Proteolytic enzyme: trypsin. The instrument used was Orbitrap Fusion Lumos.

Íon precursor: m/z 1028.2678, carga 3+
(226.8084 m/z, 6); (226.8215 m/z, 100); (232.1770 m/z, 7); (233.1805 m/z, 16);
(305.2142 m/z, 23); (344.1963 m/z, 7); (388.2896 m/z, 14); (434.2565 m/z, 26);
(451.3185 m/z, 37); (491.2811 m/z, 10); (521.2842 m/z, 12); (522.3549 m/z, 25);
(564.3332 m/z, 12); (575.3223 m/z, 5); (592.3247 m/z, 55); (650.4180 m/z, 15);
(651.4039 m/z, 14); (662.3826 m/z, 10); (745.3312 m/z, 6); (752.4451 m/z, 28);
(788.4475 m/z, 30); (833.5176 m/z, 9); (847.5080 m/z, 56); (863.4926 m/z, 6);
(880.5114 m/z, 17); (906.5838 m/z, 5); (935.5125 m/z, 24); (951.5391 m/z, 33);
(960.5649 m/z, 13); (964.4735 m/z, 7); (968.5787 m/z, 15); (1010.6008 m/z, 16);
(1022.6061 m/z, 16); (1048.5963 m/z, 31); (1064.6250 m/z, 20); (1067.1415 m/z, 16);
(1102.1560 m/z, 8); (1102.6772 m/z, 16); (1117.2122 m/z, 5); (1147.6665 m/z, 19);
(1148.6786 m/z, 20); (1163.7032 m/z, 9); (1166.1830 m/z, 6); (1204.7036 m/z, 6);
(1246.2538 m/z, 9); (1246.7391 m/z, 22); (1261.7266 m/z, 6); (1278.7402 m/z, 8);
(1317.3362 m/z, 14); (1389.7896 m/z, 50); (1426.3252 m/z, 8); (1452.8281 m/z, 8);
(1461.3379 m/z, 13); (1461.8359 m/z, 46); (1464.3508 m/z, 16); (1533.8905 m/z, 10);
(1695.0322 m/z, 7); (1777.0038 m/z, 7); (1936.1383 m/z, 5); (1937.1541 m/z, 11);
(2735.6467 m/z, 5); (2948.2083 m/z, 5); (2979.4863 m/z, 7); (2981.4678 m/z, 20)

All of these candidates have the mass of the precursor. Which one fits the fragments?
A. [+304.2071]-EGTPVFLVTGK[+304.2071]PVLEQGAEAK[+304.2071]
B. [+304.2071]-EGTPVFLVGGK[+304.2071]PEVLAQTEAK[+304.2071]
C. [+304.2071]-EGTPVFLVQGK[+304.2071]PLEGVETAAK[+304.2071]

The answer is B.

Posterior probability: 0.99
Fragment annotation: 847.5080 (b11++), 592.3247 (b3), 1389.7896 (y10), 451.3185 (y1), 951.5391 (y6), 1048.5963 (b7), 788.4475 (b5), 752.4451 (y4), 434.2565 (b1), 522.3549 (y2), 935.5125 (b6), 305.2142 (tag ion), 1148.6786 (b8 M+1), 1064.6250 (y7), 1147.6665 (b8), 880.5114 (y5), 1022.6061 (prec-NH3+++), 968.5787 (y13++), 651.4039 (y3), 960.5649 (b13++), 564.3332 (a3), 1937.1541 (y13 M+1), 491.2811 (b2), 1246.2538 (y18++), 1163.7032 (y8), 1102.1560 (b16++), 344.1963 (int(PVF)), 863.4926 (y5-NH3), 1204.7036 (b9), 1261.7266 (b10), 1166.1830 (b17++), 1936.1383 (y13)